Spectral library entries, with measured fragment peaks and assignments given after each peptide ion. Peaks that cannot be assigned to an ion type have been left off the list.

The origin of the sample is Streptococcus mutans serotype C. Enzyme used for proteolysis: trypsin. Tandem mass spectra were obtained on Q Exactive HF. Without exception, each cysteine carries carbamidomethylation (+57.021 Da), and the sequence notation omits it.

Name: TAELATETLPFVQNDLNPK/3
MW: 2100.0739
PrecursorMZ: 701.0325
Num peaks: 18
145.098 29 a2+
147.113 22 y1+
173.092 48 b2+
217.134 54 int. PF-CO
244.165 100 y2+
245.129 32 int. PF
302.135 49 b3+
358.209 24 y3+
468.244 18 b5-H2O+
471.291 18 y4+
586.310 22 y5+
698.329 17 b7-H2O+
799.368 23 b8-H2O+
811.394 23 y7-NH3+
828.417 68 y7+
927.494 20 y8+
1074.546 22 y9+
1171.605 75 y10+
Reliability: 0.99

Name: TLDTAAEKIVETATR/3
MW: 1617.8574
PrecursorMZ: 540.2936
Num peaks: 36
143.081 2 int. AA
145.097 2 int. TA-CO
173.092 4 int. TA
175.119 5 y1+
187.144 100 a2+
189.087 4 int. DT-CO
199.071 7 int. DT-H2O
201.087 3 int. AE
201.123 1 int. LD-CO
215.139 15 b2+
217.082 5 int. DT
229.118 3 int. LD
240.134 10 int. EK-H2O
244.130 2 int. TAA
258.146 3 int. EK
259.141 2 y2-NH3+
270.108 14 int. DTA-H2O
272.123 2 int. AAE
288.118 10 int. DTA
330.167 6 b3+
347.203 3 y3+
359.155 6 int. DTAA
442.266 2 int. AEKI
448.250 15 y4+
459.274 5 y8++
577.293 17 y5+
594.831 6 y11++
645.354 8 y12++
676.361 41 y6+
693.862 6 y13-H2O++
702.870 24 y13++
789.445 39 y7+
917.541 19 y8+
1046.583 13 y9+
1117.620 8 y10+
1188.662 3 y11+
Reliability: 0.99